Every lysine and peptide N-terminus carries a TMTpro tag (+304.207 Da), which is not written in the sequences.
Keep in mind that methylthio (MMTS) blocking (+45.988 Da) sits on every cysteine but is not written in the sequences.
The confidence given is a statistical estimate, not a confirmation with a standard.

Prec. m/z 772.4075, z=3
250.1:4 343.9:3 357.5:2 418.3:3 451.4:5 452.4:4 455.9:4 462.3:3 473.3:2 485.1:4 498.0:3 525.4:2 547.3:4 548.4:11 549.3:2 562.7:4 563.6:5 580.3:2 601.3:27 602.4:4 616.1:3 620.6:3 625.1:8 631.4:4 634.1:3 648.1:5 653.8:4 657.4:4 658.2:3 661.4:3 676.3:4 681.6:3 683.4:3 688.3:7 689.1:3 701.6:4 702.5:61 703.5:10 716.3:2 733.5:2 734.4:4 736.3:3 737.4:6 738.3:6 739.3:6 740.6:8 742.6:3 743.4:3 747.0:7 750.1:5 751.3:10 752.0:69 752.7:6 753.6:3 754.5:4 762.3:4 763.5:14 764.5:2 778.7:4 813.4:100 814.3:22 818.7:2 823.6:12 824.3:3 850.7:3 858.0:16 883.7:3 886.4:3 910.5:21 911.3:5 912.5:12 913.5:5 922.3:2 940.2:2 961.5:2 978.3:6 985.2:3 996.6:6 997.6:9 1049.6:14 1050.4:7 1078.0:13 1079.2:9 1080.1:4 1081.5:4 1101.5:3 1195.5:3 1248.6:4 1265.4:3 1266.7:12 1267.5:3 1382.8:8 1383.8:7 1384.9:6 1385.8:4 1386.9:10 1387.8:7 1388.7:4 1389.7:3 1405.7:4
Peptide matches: {"GSGGLFSPSTAHVPDGALGQR": 0.99}
PTMs: only the fixed ones; Calculated monoisotopic mass: 2314.1990 Da; Share of listed intensity explained: 53%; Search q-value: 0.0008; Taxon: Homo sapiens; Observed mass: 2314.201 Da; Order taken from the database: G1-L5, P8-A11, G16-A17, L18-R21
Explained peaks:
y4	473.3
y10^2+	525.4
y6	601.3
b5	676.3
b12^2+	702.5
y7	716.3
y15^2+	747.0
b13^2+	752.0
y8	813.4
y8 isotope	814.3
b6	823.6
b15^2+	858.0
b7	910.5
b7 isotope	911.3
y9	912.5
y9 isotope	913.5
y10	1049.6
y10 isotope	1050.4
b11	1266.7
y14	1405.7

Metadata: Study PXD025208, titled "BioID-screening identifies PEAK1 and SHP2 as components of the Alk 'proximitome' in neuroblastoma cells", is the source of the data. Source organism: Homo sapiens. Recorded for this sample: strain: neuroblastoma cell line expressing inducible ALK-BirA*; material: cells; extract: streptavidin pull-down of biotinylated proteins. Protein cleavage by trypsin. MS/MS on Orbitrap Fusion Lumos, fragmentation by CID. Expect fragment mass errors of up to 0.5 m/z.